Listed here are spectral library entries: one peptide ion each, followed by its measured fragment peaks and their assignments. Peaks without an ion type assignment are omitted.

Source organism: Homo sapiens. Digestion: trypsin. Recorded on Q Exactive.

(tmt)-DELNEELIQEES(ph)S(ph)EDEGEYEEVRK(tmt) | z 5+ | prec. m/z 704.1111
    474.24 100 b2+
    619.83 65 y8++
    701.36 65 b4+
    959.45 59 b6+
    587.32 57 b3+
    830.41 44 b5+
    230.17 39 whole tag
    526.80 38 y6++
    684.35 33 y9++
    241.08 30 EE-H2O internal
    345.20 30 b1+
    376.27 26 y1+
    446.24 23 a2+
    675.35 22 y9-H2O++
    240.10 21 QE-H2O internal
    136.08 21 imm. Y
    1072.53 20 b7+
    741.87 18 y10++
    559.33 16 a3+
    942.42 15 b6-NH3+
    802.41 15 a5+
    242.15 13 IQ internal
    569.31 13 b3-H2O+
    316.23 13 y3++
    259.09 12 EE internal
    258.11 12 QE internal
Match confidence: 0.99